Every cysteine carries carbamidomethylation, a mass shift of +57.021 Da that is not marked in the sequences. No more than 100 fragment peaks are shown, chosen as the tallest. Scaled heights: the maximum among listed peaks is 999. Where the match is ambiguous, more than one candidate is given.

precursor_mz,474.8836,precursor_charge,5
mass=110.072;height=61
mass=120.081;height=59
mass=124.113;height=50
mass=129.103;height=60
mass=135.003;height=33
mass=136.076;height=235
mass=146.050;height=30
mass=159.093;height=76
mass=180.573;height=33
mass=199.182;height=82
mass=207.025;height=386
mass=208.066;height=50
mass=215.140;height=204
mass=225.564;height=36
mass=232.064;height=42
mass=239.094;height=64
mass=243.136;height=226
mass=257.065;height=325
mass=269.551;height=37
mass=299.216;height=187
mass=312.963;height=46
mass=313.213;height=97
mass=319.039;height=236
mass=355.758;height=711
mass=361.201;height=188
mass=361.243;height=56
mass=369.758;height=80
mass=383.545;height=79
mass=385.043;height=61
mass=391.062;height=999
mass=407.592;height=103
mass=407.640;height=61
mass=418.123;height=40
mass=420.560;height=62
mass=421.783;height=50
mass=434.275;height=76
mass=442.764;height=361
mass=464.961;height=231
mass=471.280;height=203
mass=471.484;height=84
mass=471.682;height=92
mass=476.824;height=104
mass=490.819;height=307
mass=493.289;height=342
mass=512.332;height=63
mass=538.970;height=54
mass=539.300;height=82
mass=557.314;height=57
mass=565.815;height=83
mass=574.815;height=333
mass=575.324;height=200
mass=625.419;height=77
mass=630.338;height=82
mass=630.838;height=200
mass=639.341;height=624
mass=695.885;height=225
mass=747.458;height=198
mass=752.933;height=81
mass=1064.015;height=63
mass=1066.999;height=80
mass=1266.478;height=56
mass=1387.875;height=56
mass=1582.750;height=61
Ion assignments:
* 747.458 = y6+
* 442.764 = y7++
* 493.289 = y8++
* 574.815 = y9++
* 383.545 = y9+++
* 639.341 = y10++
* 695.885 = y11++
* 512.332 = b4+
* 625.419 = b5+
* 313.213 = b5++
* 369.758 = b6++
* 434.275 = b7++
* 490.819 = b8++
* 129.103 = y1-H2O+
* 565.815 = y9-H2O++
* 630.338 = y10-H2O++
* 630.838 = y10-NH3++
* 361.243 = b6-NH3++
* 471.280 = precursor-H2O^5
* 471.484 = precursor-NH3^5
* 110.072 = immonium H
* 136.076 = immonium Y
* 471.682 = precursor-NH3^5 isotope
Hits: {"LRKNLLELIEYTHMLRVTK": 0.99}
Modifications: none | Formula: C107H184N30O28S

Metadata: organism=Homo sapiens. Enzyme: trypsin. Fragmentation: HCD.